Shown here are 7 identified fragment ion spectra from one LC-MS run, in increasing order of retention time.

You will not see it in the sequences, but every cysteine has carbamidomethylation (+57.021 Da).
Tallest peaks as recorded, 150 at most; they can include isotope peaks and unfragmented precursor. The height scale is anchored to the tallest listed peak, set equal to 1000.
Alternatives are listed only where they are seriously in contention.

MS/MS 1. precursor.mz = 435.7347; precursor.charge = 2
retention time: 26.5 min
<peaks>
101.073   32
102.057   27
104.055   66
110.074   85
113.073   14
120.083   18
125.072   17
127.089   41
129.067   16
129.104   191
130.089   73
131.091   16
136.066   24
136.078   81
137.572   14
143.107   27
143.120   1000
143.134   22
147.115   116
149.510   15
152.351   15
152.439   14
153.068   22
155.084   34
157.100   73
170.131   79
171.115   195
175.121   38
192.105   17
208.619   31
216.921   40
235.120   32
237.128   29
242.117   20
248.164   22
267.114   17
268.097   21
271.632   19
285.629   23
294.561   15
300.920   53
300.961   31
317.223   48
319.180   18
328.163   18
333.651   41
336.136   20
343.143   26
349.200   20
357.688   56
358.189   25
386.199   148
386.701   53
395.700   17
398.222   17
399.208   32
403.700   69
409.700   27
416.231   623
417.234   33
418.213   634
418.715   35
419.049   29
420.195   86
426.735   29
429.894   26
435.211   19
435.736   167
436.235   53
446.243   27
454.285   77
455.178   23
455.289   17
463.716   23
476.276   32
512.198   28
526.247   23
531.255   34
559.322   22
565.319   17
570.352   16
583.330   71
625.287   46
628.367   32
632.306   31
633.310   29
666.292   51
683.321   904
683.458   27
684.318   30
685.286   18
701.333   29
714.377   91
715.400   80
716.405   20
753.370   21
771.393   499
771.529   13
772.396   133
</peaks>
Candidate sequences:
  VGMEHGLK (secure)
Chemical formula: C37H63N11O11S; Protein's organism: Brochothrix thermosphacta; Precursor neutral mass: 869.455 Da
Interpreted peaks:
- y1, 147.115
- y3, 317.223
- y4, 454.285
- y5, 583.330
- y6, 714.377
- y6^2+, 357.688
- y7, 771.393
- y7^2+, 386.199
- b2, 157.100
- y1-NH3, 130.089
- y5-H2O, 565.319
- a2, 129.104
- parent^2+, 435.736
- int. GMEH, 455.178
- imm. E, 102.057
- imm. M, 104.055
- imm. H, 110.074
- y1-NH3 13C, 131.091
- y6^2+ 13C, 358.189
- y7^2+ 13C, 386.701
- parent^2+ 13C, 436.235
- y4 13C, 455.289
- y7 13C, 772.396

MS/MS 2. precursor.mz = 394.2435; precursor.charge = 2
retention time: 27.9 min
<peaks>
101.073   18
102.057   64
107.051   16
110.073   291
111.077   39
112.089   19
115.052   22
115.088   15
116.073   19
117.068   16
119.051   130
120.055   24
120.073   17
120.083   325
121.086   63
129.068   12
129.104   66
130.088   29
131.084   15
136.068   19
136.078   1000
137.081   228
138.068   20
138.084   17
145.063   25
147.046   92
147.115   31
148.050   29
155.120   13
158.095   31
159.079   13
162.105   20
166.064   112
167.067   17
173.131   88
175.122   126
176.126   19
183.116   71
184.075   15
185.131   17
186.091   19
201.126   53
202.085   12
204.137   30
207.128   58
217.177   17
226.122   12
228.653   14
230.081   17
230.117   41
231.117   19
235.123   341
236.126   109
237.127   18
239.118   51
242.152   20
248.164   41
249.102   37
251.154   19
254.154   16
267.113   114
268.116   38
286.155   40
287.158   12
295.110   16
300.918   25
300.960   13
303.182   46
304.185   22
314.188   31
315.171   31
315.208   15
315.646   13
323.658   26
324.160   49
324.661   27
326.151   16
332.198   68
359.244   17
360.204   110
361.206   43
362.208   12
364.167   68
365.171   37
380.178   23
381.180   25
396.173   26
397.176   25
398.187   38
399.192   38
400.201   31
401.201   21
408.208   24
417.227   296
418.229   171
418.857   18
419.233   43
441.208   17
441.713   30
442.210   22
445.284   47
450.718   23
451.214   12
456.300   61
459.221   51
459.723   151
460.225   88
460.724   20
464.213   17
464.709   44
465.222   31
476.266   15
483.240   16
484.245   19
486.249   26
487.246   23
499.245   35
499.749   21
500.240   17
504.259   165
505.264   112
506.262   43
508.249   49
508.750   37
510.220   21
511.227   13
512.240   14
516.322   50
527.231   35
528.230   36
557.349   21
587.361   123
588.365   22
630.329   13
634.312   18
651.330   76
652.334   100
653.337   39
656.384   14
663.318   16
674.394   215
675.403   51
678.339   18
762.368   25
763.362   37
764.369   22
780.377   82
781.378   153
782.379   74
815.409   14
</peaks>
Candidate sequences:
  ISAAIQGK (probable)
Chemical formula: C34H62N10O11; Protein's organism: Brochothrix thermosphacta; Precursor neutral mass: 786.472 Da
Interpreted peaks:
- y1, 147.115
- y2, 204.137
- y3, 332.198
- y4, 445.284
- y5, 516.322
- y6, 587.361
- y7, 674.394
- b2, 201.126
- y1-H2O, 129.104
- y1-NH3, 130.088
- y3-H2O, 314.188
- y3-NH3, 315.171
- y7-H2O, 656.384
- b2-H2O, 183.116
- b3-H2O, 254.154
- a2, 173.131
- imm. Q, 101.073
- y6 13C, 588.365
- y7 13C, 675.403
Likely co-fragmented peptide: YPHEFSGGQR [z=3] - y1 175.122, y2 303.182, y3 360.204, b3 398.187, y4 417.227, y5 504.259, b4 527.231, y6 651.330, y7 780.377

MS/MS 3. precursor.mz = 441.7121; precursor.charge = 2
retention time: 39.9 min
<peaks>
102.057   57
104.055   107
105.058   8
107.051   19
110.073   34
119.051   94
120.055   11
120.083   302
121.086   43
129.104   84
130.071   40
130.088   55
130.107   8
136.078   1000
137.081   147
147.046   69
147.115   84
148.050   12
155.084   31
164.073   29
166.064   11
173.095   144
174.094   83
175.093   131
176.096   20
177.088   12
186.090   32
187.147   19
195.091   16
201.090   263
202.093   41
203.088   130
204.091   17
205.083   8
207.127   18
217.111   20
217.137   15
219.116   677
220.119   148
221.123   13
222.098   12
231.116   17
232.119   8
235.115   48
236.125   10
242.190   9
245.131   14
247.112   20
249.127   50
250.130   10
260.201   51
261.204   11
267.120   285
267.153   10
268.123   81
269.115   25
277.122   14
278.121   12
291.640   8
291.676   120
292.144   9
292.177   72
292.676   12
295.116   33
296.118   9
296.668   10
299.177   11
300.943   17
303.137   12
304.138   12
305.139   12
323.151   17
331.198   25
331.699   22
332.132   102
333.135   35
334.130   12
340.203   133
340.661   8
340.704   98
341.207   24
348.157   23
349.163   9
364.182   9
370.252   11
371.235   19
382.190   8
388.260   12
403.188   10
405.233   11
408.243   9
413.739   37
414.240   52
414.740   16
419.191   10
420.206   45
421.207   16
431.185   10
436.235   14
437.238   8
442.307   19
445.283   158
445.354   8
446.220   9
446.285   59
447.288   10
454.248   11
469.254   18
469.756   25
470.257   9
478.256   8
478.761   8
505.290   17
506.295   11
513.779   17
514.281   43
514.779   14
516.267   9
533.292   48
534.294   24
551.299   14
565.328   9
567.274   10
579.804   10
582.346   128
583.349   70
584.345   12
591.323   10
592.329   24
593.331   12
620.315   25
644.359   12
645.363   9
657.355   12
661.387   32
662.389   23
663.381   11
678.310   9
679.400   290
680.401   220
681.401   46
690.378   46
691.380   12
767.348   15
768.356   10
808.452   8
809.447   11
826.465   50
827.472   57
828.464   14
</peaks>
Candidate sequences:
  DFDVMQK (probable)
Chemical formula: C38H59N9O13S; Precursor neutral mass: 881.410 Da
Interpreted peaks:
- y1, 147.115
- y4, 505.290
- y5, 620.315
- y1-NH3, 130.088
- imm. M, 104.055
- imm. F, 120.083
- imm. M 13C, 105.058
- imm. F 13C, 121.086
- y4 13C, 506.295

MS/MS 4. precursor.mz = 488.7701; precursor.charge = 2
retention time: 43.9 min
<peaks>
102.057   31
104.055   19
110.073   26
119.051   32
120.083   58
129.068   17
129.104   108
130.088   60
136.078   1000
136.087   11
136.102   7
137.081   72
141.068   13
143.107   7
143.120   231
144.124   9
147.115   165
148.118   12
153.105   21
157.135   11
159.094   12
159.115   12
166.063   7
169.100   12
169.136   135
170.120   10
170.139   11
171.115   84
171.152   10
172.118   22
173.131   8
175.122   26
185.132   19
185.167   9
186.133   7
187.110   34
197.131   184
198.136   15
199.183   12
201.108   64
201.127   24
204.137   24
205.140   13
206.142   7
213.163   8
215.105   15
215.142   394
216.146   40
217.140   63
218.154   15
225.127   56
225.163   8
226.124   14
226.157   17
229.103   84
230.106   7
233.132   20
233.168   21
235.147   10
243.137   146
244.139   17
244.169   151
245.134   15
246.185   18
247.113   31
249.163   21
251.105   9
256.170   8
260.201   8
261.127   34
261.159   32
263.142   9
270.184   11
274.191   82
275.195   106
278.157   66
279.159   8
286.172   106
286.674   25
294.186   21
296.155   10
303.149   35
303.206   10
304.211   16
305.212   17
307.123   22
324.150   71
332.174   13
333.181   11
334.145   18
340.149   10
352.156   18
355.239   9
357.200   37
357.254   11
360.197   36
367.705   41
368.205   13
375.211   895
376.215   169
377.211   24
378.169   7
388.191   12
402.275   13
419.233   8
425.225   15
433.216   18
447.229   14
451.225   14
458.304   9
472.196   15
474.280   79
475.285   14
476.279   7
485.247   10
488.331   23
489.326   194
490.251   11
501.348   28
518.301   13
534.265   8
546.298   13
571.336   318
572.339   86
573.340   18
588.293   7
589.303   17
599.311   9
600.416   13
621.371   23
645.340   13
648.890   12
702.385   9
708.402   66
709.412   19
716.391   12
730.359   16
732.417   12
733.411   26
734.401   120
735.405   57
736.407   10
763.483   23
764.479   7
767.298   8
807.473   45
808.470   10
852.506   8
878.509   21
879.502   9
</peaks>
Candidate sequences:
  ELYPVPMK (secure)
Chemical formula: C46H73N9O12S; Precursor neutral mass: 975.526 Da
Interpreted peaks:
- y1, 147.115
- y2, 278.157
- y3, 375.211
- y4, 474.280
- y5, 571.336
- y5^2+, 286.172
- y6, 734.401
- y6^2+, 367.705
- b2, 243.137
- y1-H2O, 129.104
- y1-NH3, 130.088
- y3-H2O, 357.200
- b2-H2O, 225.127
- b3-H2O, 388.191
- b4-H2O, 485.247
- a1, 102.057
- a2, 215.142
- int. PV-CO, 169.136
- int. PV, 197.131
- int. PM-CO, 201.108
- int. PM, 229.103
- int. YP-CO, 233.132
- int. YP, 261.127
- int. PVP, 294.186
- int. YPV, 360.197
- int. PVPM, 425.225
- imm. M, 104.055
- imm. Y, 136.078
- imm. Y 13C, 137.081
- y1 13C, 148.118
- int. PV-CO 13C, 170.139
- int. PV 13C, 198.136
- a2 13C, 216.146
- int. PM 13C, 230.106
- b2 13C, 244.139
- y2 13C, 279.159
- y5^2+ 13C, 286.674
- y6^2+ 13C, 368.205
- y3 13C, 376.215
- y4 13C, 475.285
- y5 13C, 572.339
- y5 13C2, 573.340
- y6 13C, 735.405
- y6 13C2, 736.407
Likely co-fragmented peptide: VDYVVGVVK [z=2] - b2 215.105, y2 246.185, b3 378.169, y4 402.275, y5 501.348, y6 600.416, y7 763.483, y8 878.509

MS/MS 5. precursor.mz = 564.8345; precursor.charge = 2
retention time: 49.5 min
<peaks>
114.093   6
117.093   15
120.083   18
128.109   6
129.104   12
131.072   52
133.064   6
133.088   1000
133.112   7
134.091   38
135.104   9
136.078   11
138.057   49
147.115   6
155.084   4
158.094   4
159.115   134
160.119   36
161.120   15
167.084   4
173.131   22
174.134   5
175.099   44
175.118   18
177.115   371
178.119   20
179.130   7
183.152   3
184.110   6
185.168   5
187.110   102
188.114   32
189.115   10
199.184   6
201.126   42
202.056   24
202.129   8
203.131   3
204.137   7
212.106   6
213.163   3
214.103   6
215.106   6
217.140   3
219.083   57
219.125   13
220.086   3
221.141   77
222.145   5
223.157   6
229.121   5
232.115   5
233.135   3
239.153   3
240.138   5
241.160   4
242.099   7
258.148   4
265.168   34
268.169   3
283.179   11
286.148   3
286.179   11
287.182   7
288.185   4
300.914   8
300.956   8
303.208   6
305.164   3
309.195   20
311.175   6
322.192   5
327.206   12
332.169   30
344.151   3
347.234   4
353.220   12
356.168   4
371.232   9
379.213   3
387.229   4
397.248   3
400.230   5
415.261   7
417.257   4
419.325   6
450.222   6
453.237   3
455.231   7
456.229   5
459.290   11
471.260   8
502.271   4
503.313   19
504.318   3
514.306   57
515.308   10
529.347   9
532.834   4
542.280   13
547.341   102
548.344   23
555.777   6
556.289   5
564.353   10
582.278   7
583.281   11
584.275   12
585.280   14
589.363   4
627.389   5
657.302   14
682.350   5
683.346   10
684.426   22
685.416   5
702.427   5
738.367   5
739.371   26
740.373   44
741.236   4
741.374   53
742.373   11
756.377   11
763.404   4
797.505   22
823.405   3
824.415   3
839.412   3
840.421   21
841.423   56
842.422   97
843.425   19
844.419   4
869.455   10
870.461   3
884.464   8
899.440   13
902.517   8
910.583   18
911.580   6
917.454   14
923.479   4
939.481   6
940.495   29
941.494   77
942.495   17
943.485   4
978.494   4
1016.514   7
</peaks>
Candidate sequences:
  AM[Oxidation]ILGIPNVGK (probable)
Chemical formula: C50H89N13O14S; Protein's organism: Brochothrix thermosphacta; Precursor neutral mass: 1127.654 Da
Interpreted peaks:
- y1, 147.115
- y2, 204.137
- y3, 303.208
- y5, 514.306
- y6, 627.389
- y9, 910.583
- b2, 219.083
- b3, 332.169
- b5, 502.271
- y1-H2O, 129.104
- y2-NH3, 187.110
- y3-NH3, 286.179
- y2-NH3 13C, 188.114
- y2-NH3 13C2, 189.115
- b2 13C, 220.086
- y5 13C, 515.308
- y9 13C, 911.580

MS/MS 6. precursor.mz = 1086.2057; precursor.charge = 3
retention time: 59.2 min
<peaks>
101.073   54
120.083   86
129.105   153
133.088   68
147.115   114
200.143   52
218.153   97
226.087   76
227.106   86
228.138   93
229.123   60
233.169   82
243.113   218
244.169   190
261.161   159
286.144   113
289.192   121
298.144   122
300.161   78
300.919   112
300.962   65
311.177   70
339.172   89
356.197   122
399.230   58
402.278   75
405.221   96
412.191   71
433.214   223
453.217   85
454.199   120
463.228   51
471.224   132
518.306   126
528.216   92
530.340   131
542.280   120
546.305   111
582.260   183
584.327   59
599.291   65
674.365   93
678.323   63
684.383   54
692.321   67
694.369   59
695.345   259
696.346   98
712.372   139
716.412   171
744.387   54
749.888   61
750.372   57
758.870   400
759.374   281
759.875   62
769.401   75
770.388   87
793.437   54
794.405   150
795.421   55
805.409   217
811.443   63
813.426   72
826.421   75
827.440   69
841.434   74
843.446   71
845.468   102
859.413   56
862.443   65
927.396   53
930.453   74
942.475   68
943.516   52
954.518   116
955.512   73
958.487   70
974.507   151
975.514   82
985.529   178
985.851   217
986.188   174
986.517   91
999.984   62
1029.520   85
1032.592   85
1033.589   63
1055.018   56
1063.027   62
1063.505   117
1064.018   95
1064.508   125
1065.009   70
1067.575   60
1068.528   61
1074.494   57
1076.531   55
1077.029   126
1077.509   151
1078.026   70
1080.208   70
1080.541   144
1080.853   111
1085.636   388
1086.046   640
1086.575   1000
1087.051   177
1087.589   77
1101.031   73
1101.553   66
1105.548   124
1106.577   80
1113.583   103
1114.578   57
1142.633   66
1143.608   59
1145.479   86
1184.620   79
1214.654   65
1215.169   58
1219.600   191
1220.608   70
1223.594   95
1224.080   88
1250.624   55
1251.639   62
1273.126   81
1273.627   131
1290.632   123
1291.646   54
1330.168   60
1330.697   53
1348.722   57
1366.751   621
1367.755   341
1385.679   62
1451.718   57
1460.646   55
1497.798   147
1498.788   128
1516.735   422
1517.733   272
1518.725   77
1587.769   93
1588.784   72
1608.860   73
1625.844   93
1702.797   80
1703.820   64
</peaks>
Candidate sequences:
  QNLDQIVCDKLNIDAPEANMEEWGALAAK (secure)
Chemical formula: C139H222N38O48S2; Protein's organism: Brochothrix thermosphacta; Precursor neutral mass: 3255.595 Da
Interpreted peaks:
- y1, 147.115
- y2, 218.153
- y3, 289.192
- y4, 402.278
- y6, 530.340
- y7, 716.412
- y8, 845.468
- y9, 974.507
- y10, 1105.548
- y11, 1219.600
- y12, 1290.632
- y14, 1516.735
- y14^2+, 758.870
- y15, 1587.769
- y16, 1702.797
- y22^2+, 1223.594
- y23^2+, 1273.126
- b2, 243.113
- b3, 356.197
- b4, 471.224
- b6, 712.372
- b7, 811.443
- b19^2+, 1076.531
- y1-H2O, 129.105
- y2-H2O, 200.143
- b2-NH3, 226.087
- b3-NH3, 339.172
- b4-H2O, 453.217
- b4-NH3, 454.199
- b5-NH3, 582.260
- b6-H2O, 694.369
- b6-NH3, 695.345
- b7-H2O, 793.437
- b10-NH3^2+, 599.291
- b13-NH3^2+, 769.401
- b14-H2O^2+, 826.421
- b15-NH3^2+, 862.443
- a1, 101.073
- parent-H2O^3+, 1080.208
- int. PE, 227.106
- int. NL, 228.138
- int. LD, 229.123
- int. APE, 298.144
- int. IDA, 300.161
- int. PEAN, 412.191
- b6-NH3 13C, 696.346
- y14^2+ 13C, 759.374
- y14^2+ 13C2, 759.875
- y9 13C, 975.514
- b19^2+ 13C, 1077.029
- parent-H2O^3+ 13C, 1080.541
- y11 13C, 1220.608
- y23^2+ 13C, 1273.627
- y12 13C, 1291.646
- y14 13C, 1517.733
- y14 13C2, 1518.725
- y15 13C, 1588.784

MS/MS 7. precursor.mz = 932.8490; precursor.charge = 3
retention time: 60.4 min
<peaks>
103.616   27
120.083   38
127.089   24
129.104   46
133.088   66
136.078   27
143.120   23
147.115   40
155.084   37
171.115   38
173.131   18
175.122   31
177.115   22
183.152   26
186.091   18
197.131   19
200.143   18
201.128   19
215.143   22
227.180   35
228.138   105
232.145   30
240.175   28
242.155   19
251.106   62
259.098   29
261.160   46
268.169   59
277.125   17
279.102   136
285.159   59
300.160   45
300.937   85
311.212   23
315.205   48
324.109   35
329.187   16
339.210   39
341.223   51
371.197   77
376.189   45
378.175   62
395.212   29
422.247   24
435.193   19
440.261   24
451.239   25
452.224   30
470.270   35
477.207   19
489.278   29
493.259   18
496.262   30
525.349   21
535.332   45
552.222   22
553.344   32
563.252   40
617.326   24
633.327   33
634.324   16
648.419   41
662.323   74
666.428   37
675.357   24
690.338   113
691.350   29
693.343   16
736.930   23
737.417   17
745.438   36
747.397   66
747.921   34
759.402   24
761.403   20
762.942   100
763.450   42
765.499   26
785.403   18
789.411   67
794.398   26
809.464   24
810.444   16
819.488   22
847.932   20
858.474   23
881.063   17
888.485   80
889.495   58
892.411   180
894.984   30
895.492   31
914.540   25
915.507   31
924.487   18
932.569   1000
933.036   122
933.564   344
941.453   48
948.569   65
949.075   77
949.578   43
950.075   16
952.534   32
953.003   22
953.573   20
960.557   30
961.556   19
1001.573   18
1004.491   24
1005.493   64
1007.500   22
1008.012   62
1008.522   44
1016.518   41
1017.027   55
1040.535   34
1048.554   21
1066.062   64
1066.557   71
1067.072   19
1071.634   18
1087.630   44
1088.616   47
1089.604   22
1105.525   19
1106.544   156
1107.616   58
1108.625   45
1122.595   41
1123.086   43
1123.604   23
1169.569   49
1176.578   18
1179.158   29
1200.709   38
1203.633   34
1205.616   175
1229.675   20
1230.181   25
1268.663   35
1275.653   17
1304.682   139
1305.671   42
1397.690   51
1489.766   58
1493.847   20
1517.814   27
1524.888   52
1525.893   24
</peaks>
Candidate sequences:
  GPIATLLVQDGTLNVTDSIVVGHTYGR (secure)
Chemical formula: C123H202N34O40; Protein's organism: Brochothrix thermosphacta; Precursor neutral mass: 2795.525 Da
Interpreted peaks:
- y1, 175.122
- y2, 232.145
- y3, 395.212
- y4, 496.262
- y5, 633.327
- y6, 690.338
- y7, 789.411
- y8, 888.485
- y9, 1001.573
- y10, 1088.616
- y11, 1203.633
- y12, 1304.682
- y14, 1517.814
- y14^2+, 759.402
- y17^2+, 894.984
- y19^2+, 1016.518
- y20^2+, 1066.062
- y21^2+, 1122.595
- y22^2+, 1179.158
- y23^2+, 1229.675
- b2, 155.084
- b3, 268.169
- b4, 339.210
- b5, 440.261
- b6, 553.344
- b7, 666.428
- b8, 765.499
- y19-NH3^2+, 1008.012
- b5-H2O, 422.247
- b6-H2O, 535.332
- b7-H2O, 648.419
- a2, 127.089
- a3, 240.175
- a4, 311.212
- a6, 525.349
- int. TLN, 329.187
- int. LVQ, 341.223
- imm. Y, 136.078
- y8 13C, 889.495
- y17^2+ 13C, 895.492
- y19-NH3^2+ 13C, 1008.522
- y19^2+ 13C, 1017.027
- y20^2+ 13C, 1066.557
- y23^2+ 13C, 1230.181
Likely co-fragmented peptide: GNPTVEVEVFTEAGGFGR [z=2] - y5 493.259, y7 693.343, y8 794.398, y10 1040.535, y11 1169.569, y13 1397.690

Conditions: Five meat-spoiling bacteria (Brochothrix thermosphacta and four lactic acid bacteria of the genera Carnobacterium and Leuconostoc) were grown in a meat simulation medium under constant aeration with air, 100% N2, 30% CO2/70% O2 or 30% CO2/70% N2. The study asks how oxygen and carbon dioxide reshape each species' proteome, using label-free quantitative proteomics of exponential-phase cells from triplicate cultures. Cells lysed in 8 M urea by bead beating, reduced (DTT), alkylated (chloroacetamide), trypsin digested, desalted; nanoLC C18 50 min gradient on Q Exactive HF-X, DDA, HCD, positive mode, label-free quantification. Sample details: material: bacterial cells; medium: meat simulation medium; time: exponential growth phase. Enzyme used for proteolysis: trypsin. The peptide ions were fragmented by HCD; the mass spectrometer was Q Exactive HF-X.